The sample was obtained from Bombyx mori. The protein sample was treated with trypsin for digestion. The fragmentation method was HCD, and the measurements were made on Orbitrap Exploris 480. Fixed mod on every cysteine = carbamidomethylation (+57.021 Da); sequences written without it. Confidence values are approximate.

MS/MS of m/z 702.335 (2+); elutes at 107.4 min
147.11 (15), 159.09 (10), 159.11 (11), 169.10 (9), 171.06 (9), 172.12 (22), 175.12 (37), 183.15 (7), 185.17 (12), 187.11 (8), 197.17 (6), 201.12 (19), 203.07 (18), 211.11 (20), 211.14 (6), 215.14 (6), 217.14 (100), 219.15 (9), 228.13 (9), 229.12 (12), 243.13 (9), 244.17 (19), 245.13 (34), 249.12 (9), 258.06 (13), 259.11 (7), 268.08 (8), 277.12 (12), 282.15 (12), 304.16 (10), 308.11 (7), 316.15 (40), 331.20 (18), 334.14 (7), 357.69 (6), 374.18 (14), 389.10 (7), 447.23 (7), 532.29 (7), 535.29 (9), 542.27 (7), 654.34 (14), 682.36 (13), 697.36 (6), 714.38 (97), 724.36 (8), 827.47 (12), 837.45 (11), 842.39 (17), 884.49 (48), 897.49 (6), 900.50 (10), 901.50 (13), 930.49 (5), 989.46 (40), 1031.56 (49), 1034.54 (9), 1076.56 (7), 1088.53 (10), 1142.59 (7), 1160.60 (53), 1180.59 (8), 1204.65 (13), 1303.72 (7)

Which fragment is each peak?
147.11,y(1)+
203.07,b(2)+
244.17,y(2)+
316.15,b(3)+
331.20,y(3)+
535.29,y(5)+
682.36,y(6)+
842.39,y(7)+
989.46,y(8)+
1088.53,y(9)+

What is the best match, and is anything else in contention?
{"SDLVFCFGFSPK": "high, 99%"}
Looks chimeric with: MIEFGLPALEER, charge 2, m/z 702.87; its peaks: y(1)+ 175.12, b(2)+ 245.13, y(2)+ 304.16, b(3)+ 374.18, y(6)+ 714.38, y(7)+ 827.47, y(8)+ 884.49, y(9)+ 1031.56, y(10)+ 1160.60